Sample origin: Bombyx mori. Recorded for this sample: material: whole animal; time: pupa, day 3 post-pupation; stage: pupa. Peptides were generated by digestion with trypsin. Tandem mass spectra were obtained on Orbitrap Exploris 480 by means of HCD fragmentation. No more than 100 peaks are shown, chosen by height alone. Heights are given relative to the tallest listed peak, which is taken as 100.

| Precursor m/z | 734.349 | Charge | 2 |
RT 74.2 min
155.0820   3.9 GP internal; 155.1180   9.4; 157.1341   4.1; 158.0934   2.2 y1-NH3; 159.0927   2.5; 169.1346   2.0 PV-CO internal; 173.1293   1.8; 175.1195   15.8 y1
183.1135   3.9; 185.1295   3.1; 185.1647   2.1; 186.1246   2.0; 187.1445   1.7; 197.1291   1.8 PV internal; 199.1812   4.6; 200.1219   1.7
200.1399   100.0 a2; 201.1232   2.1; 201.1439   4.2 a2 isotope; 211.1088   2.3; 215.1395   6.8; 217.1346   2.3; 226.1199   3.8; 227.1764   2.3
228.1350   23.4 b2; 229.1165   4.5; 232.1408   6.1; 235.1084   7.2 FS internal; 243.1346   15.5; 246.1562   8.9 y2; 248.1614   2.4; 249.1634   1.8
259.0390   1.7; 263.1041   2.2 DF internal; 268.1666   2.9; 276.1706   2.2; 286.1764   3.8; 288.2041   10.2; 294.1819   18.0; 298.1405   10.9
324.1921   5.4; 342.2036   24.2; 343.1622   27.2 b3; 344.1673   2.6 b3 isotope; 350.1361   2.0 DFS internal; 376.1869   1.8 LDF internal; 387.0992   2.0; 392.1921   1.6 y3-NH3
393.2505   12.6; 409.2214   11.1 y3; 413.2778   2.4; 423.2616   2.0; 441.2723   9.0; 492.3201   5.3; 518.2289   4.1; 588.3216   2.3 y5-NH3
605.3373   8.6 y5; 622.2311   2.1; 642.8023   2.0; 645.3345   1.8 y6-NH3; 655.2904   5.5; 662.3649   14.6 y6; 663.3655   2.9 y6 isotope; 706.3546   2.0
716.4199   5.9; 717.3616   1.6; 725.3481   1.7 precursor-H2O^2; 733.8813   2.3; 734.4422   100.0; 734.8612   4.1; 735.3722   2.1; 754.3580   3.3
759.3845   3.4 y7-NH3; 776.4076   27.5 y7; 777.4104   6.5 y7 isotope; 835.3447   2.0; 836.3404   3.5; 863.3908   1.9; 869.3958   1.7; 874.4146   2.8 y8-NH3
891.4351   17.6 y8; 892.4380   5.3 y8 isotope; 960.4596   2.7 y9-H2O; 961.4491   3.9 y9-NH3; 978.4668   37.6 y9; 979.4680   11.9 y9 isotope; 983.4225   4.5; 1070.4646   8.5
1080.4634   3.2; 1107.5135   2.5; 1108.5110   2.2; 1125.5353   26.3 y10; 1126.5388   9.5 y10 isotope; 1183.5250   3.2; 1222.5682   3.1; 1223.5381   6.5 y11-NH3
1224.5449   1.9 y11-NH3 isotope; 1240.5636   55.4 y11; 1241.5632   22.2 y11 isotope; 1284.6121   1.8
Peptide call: (cam)-GLDFSDNGPVYAR (confidence 0.65)
Measured neutral mass: 1466.683 Da